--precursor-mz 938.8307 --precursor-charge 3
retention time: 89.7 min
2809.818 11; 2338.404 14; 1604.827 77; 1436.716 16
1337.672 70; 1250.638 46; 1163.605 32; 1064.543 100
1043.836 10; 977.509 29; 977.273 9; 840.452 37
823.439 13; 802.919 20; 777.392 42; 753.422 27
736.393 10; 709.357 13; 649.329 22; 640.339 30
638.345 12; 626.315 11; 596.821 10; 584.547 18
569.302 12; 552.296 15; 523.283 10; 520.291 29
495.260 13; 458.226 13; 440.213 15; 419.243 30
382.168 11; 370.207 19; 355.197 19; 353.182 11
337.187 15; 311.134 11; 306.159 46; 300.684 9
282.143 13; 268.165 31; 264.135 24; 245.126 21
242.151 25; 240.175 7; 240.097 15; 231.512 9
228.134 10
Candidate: LQQQAALSPTTAPAVSSVSK[Lactyl]QETIMR (0.90)
Modifications: lactylation on K20; Chemical formula: C119H204N34O42S; Calculated monoisotopic mass: 2813.4593 Da; Mass error: +3.9 ppm; Cleavages seen: 17 of 25; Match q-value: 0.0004; Protein match: Transcriptional repressor p66-beta (GATAD2B, Q8WXI9); Protein positions: 479-504; Protein's organism: Homo sapiens; Observed mass: 2813.470 Da
Assignments: y2 306.16, y3 419.24, y4 520.29, y5 649.33, y6 777.39, y7 977.51, y8 1064.54, y9 1163.61, y10 1250.64, y11 1337.67, y14 1604.83, y14++ 802.92, b2 242.15, b3 370.21, b5 569.30, b6 640.34, b7 753.42, b8 840.45, b3-NH3 353.18, b7-NH3 736.39, b8-NH3 823.44, PAV internal 268.17, PAVS internal 355.20, K[Lactyl]QE-H2O internal 440.21, K[Lactyl]QE internal 458.23

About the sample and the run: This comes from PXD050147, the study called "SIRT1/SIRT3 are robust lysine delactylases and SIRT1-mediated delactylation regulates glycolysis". The sample was taken from Homo sapiens. Experimental condition: strain: HepG2; material: cells; health: hepatoblastoma; genotype: SIRT1 knockout; extract: lysine lactylation peptide enrichment (pan anti-Kla). The peptides result from digestion with trypsin. How were the spectra acquired? On Q Exactive HF, using HCD.